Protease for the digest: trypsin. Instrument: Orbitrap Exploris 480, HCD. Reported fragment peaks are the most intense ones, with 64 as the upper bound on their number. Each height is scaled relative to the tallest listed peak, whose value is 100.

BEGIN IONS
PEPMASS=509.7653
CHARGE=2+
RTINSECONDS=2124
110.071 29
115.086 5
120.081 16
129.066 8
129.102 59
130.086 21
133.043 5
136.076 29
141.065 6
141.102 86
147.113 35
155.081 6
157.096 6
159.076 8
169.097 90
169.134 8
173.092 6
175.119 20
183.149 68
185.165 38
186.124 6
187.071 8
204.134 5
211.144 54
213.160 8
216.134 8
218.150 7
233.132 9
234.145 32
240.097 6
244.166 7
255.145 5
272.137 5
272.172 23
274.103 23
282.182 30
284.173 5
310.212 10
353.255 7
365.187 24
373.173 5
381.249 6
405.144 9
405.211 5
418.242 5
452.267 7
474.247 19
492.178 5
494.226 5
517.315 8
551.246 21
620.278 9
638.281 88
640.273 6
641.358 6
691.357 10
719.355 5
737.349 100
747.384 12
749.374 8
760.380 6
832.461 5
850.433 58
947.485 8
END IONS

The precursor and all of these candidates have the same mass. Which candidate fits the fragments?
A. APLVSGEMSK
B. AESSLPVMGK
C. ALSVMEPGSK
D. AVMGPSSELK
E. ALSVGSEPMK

A, which is APLVSGEMSK.

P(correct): 0.99
Peaks accounted for: 147.113 y1; 234.145 y2; 365.187 y3; 494.226 y4; 551.246 y5; 638.281 y6; 737.349 y7; 850.433 y8; 947.485 y9; 474.247 y9²⁺; 169.097 b2; 282.182 b3; 381.249 b4; 129.102 y1-H2O; 130.086 y1-NH3; 216.134 y2-H2O; 141.102 a2; 353.255 a4; 159.076 int GE-CO; 183.149 int PL-CO; 185.165 int LV-CO; 187.071 int GE; 211.144 int PL; 213.160 int LV; 274.103 int SGE; 310.212 int PLV; 373.173 int VSGE; 405.144 int SGEM